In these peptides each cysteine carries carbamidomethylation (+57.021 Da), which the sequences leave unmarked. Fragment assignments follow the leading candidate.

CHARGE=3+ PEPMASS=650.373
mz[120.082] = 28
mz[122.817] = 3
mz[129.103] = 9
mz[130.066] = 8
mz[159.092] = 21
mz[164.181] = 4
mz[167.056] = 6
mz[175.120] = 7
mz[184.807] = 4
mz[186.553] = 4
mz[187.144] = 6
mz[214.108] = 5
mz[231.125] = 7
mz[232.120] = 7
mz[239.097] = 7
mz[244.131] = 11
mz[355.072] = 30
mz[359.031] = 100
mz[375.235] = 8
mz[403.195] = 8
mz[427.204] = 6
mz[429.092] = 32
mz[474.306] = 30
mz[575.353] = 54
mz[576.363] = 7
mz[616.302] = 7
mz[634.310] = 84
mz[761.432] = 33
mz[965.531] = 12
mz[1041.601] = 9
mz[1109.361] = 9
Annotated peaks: y1 +R at 175.120, y3 +SL at 375.235, y4 +V at 474.306, y5 +T at 575.353, y6 +W at 761.432, y8 +GF at 965.531, b10 at 1041.601, immonium F at 120.082, immonium W at 159.092
Top candidate: GKIQLTTELGFWTVSLR (90%)
Modified residues: none; Theoretical neutral mass: 1948.0782 Da; Explained intensity: 36%; Bonds covered: 7 of 16; Protein: Ret finger protein-like 3 (RFPL3, O75679); Position in protein: 205-221; Taxon: Homo sapiens; Precursor neutral mass: 1948.097 Da; Order taken from the database: G1-L9, S15-L16

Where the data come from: The sample derives from Homo sapiens. Digestion enzyme: trypsin. Fragmentation was carried out by HCD.